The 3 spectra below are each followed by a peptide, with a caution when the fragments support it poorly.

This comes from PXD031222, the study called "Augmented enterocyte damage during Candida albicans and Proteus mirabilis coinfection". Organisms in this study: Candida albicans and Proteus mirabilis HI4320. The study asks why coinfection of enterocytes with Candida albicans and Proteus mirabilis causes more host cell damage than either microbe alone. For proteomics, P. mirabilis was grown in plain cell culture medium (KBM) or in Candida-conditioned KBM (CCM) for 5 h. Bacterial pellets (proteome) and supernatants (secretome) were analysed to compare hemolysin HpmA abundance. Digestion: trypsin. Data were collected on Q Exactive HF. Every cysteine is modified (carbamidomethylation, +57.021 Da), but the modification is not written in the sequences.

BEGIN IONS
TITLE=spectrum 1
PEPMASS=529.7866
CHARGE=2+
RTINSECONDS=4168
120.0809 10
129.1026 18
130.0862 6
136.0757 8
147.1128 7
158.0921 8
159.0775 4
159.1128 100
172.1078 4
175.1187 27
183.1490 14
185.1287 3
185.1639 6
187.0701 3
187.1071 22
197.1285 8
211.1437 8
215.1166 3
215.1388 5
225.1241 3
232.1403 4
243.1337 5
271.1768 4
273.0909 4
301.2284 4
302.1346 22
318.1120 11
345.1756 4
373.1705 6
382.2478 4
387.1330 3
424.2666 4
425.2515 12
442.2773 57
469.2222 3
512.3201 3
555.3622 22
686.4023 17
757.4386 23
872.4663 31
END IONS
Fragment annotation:
175.12 y1 +R
232.14 y2 +G
442.28 y4 +PI
555.36 y5 +I
686.40 y6 +M
757.44 y7 +A
872.47 y8 +D
187.11 b2 +SV
302.13 b3 +D
373.17 b4 +A
158.09 y1-NH3
215.12 y2-NH3
424.27 y4-H2O
425.25 y4-NH3
159.11 a2
345.18 a4
159.08 DA-CO internal
183.15 IP-CO internal
187.07 DA internal
211.14 IP internal
318.11 DAM internal
Possible identities:
1. SVDAMIPIGR: 99%
Elemental formula: C45H79N13O14S | Share of listed intensity explained: 79% | Protein: ATP synthase subunit alpha (atpA, B4F0E5)

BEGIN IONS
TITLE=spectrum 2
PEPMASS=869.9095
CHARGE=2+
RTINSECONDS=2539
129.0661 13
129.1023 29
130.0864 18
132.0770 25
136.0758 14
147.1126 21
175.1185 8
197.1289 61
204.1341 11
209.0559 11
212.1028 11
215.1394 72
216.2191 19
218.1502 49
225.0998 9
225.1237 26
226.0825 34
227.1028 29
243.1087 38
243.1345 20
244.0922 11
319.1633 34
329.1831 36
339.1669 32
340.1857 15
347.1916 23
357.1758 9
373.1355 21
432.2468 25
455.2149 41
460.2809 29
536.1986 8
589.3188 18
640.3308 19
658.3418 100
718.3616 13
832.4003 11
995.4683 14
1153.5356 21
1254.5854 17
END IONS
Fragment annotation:
147.11 y1 +K
218.15 y2 +A
347.19 y3 +E
460.28 y4 +I
589.32 y5 +E
718.36 y6 +E
832.40 y7 +N
995.47 y8 +Y
1153.54 y10 +GT
1254.59 y11 +T
243.13 b2 +EI
357.18 b3 +N
129.10 y1-H2O
130.09 y1-NH3
225.12 b2-H2O
339.17 b3-H2O
215.14 a2
329.18 a3
226.08 NE-H2O internal
243.11 NQ internal
244.09 NE internal
373.14 NEE internal
536.20 YNEE internal
136.08 Imm-Y
Possible identities:
1. EINQTGTYNEEIEAK: 99%
Elemental formula: C73H115N19O30 | Share of listed intensity explained: 57% | Protein: ATP synthase subunit alpha (atpA, B4F0E5)

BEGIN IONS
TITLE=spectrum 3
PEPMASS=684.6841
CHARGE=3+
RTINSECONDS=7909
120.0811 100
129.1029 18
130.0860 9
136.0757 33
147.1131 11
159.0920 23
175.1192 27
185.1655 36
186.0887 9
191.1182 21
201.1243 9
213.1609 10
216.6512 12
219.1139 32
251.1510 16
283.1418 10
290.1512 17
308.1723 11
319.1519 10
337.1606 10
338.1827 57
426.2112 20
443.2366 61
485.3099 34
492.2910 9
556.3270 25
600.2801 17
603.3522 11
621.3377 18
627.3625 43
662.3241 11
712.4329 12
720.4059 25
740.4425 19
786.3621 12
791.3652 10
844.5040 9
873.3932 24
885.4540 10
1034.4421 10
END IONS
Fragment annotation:
175.12 y1 +R
443.24 y4 +PGN
556.33 y5 +L
627.36 y6 +A
740.44 y7 +I
251.15 b2 +IH
308.17 b3 +G
492.29 b5 +LA
621.34 b6 +E
720.41 b7 +V
426.21 y4-NH3
Possible identities:
1. IHGLAEVMQGEM[Oxidation]IALPGNR: 55%
2. IHGLAEVM[Oxidation]QGEMIALPGNR: 45%
The doubt is over which residue is modified.
Protein: ATP synthase subunit alpha (atpA, B4F0E5)
Another precursor seems to contribute: AQHPEVEDQFSWFDYR [z=3] - b3 337.16, y2 338.18, y4 600.28, b6 662.32, y5 786.36, b7 791.37, y6 873.39